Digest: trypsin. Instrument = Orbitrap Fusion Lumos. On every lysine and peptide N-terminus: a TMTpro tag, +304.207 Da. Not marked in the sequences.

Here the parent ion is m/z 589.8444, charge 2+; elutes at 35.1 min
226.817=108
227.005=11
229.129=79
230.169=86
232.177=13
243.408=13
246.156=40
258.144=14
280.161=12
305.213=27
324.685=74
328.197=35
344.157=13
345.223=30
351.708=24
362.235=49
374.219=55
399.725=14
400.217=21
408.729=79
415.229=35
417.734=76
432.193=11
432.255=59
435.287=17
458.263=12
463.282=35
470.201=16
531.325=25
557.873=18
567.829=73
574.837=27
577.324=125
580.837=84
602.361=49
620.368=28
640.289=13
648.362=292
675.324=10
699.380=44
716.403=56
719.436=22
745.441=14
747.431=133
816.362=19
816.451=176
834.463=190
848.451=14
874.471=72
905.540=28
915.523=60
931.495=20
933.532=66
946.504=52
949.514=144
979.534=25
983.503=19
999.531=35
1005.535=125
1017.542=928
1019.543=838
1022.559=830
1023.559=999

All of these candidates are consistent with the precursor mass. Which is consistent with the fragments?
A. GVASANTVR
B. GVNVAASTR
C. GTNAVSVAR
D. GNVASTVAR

Option C, GTNAVSVAR.

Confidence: very strong
Peak labels: 246.156 = y2, 345.223 = y3, 432.255 = y4, 531.325 = y5, 602.361 = y6, 716.403 = y7, 362.235 = b1, 463.282 = b2, 577.324 = b3, 648.362 = b4, 747.431 = b5, 834.463 = b6, 933.532 = b7, 229.129 = y2-17, 328.197 = y3-17, 415.229 = y4-17, 699.380 = y7-17, 816.451 = b6-18, 915.523 = b7-18, 435.287 = a2, 620.368 = a4, 719.436 = a5, 905.540 = a7, 580.837 = precursor-18^2, 258.144 = AVS internal, 305.213 = whole tag